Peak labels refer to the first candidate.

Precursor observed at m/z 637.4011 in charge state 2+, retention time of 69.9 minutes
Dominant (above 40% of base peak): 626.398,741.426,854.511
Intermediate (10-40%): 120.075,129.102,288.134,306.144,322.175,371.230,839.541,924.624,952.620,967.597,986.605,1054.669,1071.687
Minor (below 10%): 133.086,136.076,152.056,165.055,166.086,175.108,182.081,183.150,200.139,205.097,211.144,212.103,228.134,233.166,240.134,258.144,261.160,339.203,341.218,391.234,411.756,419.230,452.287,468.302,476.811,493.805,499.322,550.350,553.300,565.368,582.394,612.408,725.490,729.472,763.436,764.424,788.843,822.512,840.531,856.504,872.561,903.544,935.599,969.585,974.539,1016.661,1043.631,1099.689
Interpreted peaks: y2 (175.108), y3 (322.175), y8^2 (452.287), y9 (1016.661), b2 (258.144), b3 (371.230), b4 (499.322), b5 (612.408), b6 (725.490), b7 (839.541), b8 (952.620), b8^2 (476.811), b9 (1099.689), b9^2 (550.350), b2-H2O (240.134), b7-NH3 (822.512), b7-NH3^2 (411.756), b8-NH3 (935.599), b8-NH3^2 (468.302), a8 (924.624), a9 (1071.687), internal-ILN (341.218)
Candidate: KEIKILNIFGV
Match confidence: 0.99
Modifications: none
Molecular formula: C61H104N14O15
Monoisotopic mass: 1272.7806 Da
Precursor mass error: +5.6 ppm
Bond coverage: 8 of 10
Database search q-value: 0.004
Protein's organism: Homo sapiens
Order not fixed by the main ion series: K1-E2, G10-V11

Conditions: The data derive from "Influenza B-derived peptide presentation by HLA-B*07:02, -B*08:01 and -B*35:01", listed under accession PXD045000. The biological material was derived from Homo sapiens. Experimental condition: strain: C1R.B*35:01; material: B-lymphoblastoid cells; genotype: transfected with HLA-B*35:01; treatment: uninfected; extract: HLA class I peptides immunopurified with W6/32 antibody; fraction: pool 8. The experiment did not involve protease digestion of the sample. MS instrument: Q Exactive.